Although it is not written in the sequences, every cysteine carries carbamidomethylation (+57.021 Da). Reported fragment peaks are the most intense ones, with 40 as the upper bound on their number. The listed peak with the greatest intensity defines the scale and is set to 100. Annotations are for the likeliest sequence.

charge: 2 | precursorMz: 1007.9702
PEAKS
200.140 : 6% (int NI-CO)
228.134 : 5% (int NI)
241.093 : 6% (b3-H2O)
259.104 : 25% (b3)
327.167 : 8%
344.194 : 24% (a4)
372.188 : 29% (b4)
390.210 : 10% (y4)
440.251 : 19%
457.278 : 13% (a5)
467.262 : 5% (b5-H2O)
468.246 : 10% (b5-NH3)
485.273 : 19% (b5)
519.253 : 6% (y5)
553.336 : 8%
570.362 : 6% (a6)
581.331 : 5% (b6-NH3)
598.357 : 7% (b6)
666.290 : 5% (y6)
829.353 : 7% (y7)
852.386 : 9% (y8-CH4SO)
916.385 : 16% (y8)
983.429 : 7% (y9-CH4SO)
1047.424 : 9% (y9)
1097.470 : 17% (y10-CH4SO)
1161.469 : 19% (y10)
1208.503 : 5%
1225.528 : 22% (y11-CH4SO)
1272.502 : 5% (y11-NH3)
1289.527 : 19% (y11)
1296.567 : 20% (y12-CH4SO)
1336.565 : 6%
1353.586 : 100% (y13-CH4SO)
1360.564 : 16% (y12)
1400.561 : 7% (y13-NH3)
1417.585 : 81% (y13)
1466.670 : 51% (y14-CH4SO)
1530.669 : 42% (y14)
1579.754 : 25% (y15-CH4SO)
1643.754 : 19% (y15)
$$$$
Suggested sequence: GSNILLGAQNMSYM[+15.9949]ESGAR
Estimated confidence: 99%
Modified residues: oxidation on M14 | Chemical formula: C82H135N25O30S2 | Calculated monoisotopic mass: 2013.9248 Da | Observed mass: 2013.926 Da | Order not shown by the fragments: G1-N3, S16-R19

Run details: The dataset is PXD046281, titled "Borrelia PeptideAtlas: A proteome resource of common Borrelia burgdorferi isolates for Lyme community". Source organism: Borreliella burgdorferi. Sample details: run type: fraction series; strain: B31-5A4; extract: total proteome, high pH reversed-phase fractionation; fraction: fraction 5.